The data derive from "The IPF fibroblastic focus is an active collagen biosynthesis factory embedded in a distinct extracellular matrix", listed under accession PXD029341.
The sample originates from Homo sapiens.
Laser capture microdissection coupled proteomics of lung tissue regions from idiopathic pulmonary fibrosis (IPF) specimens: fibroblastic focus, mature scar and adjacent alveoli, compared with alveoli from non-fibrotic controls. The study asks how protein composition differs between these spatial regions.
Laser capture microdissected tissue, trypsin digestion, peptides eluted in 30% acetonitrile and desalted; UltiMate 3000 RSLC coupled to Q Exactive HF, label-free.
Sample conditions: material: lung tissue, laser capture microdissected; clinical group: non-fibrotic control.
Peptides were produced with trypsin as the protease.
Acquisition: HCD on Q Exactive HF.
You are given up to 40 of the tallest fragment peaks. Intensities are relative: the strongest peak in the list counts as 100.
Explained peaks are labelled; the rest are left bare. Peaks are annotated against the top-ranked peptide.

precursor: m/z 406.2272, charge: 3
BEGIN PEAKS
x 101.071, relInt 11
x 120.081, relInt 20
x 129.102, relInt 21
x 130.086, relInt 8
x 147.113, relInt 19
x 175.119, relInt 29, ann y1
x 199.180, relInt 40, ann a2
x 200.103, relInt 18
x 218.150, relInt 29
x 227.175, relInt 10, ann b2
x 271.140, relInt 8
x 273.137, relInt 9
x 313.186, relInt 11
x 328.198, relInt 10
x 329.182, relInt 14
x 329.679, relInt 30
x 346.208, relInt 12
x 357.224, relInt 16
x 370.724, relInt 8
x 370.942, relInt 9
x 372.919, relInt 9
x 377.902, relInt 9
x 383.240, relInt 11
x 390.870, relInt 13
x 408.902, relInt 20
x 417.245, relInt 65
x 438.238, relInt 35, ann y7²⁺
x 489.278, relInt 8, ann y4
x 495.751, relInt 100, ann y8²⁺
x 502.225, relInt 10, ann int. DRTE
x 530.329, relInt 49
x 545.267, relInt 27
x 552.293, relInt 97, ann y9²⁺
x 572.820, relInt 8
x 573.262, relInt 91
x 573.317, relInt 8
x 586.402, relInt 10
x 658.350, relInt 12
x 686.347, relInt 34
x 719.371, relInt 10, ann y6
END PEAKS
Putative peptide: LIDRTESLNR
Confidence in the match: 98%
Chemical formula: C50H89N17O18
Bond coverage: 6 of 9
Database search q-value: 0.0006
Precursor neutral mass: 1215.660 Da
Order not shown by the fragments: T5-E6, S7-N9
Probable second peptide in the scan: ASREEILAQAK (3+, m/z 405.89): 147.113: y1 | 218.150: y2 | 346.208: y3 | 417.245: y4 | 530.329: y5 | 573.262: b5 | 686.347: b6